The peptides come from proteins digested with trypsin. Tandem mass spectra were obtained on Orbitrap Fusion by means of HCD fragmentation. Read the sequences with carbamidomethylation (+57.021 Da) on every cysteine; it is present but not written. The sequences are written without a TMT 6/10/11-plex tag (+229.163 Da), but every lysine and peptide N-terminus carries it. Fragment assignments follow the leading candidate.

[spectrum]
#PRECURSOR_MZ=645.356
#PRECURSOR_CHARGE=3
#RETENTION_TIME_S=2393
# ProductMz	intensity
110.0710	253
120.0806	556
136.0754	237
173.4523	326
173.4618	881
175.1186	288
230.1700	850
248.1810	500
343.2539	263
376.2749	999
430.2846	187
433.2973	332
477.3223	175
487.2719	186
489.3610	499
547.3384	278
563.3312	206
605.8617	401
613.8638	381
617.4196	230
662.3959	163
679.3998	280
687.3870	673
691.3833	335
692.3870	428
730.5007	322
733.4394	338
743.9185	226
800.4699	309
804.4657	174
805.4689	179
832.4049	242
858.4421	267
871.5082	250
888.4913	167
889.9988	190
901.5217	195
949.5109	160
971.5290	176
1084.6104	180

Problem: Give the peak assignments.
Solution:
120.0806 imm. F
175.1186 y1+
230.1700 cleaved tag
430.2846 b2+
563.3312 y4+
662.3959 y5+
687.3870 b4+
733.4394 y6+
800.4699 b5+
871.5082 b6+
949.5109 y8+

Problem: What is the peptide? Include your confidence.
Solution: SLQELANSEAVQFLR (firm)

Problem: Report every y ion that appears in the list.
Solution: y1, y4, y5, y6 and y8.